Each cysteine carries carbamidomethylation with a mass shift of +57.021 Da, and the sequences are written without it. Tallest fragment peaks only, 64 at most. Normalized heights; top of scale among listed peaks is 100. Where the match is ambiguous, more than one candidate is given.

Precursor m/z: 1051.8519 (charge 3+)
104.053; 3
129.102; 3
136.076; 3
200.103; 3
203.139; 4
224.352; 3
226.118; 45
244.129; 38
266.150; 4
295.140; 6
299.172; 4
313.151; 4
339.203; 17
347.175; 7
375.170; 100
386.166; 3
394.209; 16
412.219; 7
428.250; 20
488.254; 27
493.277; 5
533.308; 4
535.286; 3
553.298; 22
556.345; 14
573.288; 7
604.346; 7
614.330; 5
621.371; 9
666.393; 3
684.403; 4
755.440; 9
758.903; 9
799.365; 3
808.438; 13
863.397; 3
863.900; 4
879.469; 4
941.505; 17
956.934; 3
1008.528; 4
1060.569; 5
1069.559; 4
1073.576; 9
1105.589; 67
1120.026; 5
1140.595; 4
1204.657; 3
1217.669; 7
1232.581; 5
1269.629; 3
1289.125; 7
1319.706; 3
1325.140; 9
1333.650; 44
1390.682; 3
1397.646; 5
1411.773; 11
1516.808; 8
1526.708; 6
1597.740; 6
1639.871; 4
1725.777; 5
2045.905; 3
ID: [Carbamyl]-TVMIPGPQLKPEEEYEEAQGEAQKPQLA [strong, 90%]
Modifications: carbamylation on the N-terminus; Calculated mass: 3152.5336 Da; Mass error: +0.1 ppm; Share of listed intensity explained: 56%; Cleavages seen: 11 of 27; Protein: Large ribosomal subunit protein mL45 (MRPL45, Q9BRJ2); Measured neutral mass: 3152.534 Da; Order not shown by the fragments: T1-V2, P5-E17, G20-E21, P25-Q26, L27-A28
Assigned peaks: 104.053 imm(M), 136.076 imm(Y), 200.103 internal AQ, 203.139 y2, 226.118 b2-H2O, 244.129 b2, 339.203 internal PQL, 347.175 a3, 375.170 b3, 386.166 internal EAQG, 428.250 y4, 488.254 b4, 493.277 internal PGPQL, 535.286 y10 2+, 556.345 y5, 621.371 internal PGPQLK, 684.403 y6, 755.440 y7, 941.505 y9, 1069.559 y10, 1140.595 y11, 1325.140 y24-NH3 2+, 1333.650 y24 2+
Probable co-eluting peptide: DLPPPPPPPQPPAPIQPQSVPPPIQPEAEK/3 at m/z 1052.57, with 573.288 y5, 1105.589 y10, 1204.657 y11, 1516.808 y14

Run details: Species of origin: Homo sapiens. The sample: material: cells; strain: 143B.TK- and its rho0 derivative (mixed); method: SILAC labelling, Q Exactive; silac mix: rho0 cells versus parental 143B.TK- cells. Fragmentation | HCD.